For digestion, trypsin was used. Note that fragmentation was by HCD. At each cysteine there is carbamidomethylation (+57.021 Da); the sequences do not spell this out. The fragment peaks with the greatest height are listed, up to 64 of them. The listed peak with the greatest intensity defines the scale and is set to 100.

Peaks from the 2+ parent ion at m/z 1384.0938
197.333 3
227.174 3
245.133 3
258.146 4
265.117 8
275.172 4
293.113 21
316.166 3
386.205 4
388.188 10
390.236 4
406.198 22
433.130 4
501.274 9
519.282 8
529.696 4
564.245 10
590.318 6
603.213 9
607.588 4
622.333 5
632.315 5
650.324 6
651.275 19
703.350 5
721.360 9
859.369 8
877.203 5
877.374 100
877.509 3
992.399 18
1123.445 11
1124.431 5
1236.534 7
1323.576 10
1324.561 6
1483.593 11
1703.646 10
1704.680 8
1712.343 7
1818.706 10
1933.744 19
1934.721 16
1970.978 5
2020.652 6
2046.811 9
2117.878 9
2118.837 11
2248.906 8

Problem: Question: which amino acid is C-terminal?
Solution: That is lysine (K).

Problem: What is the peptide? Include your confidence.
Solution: EYLLMAIDDGYCSLMDPESCEQK [0.99]

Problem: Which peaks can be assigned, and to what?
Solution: 227.174 = internal LL, 245.133 = internal LM, 258.146 = y2-NH3, 265.117 = a2, 275.172 = y2, 293.113 = b2, 386.205 = y3-H2O, 388.188 = b3-H2O, 406.198 = b3, 501.274 = b4-H2O, 519.282 = b4, 564.245 = y4, 603.213 = internal PESCE, 632.315 = b5-H2O, 650.324 = b5, 651.275 = y5, 703.350 = b6-H2O, 721.360 = b6, 859.369 = y7-H2O, 877.374 = y7, 992.399 = y8, 1123.445 = y9, 1236.534 = y10, 1323.576 = y11, 1483.593 = y12, 1818.706 = y15, 1933.744 = y16, 2046.811 = y17, 2117.878 = y18, 2248.906 = y19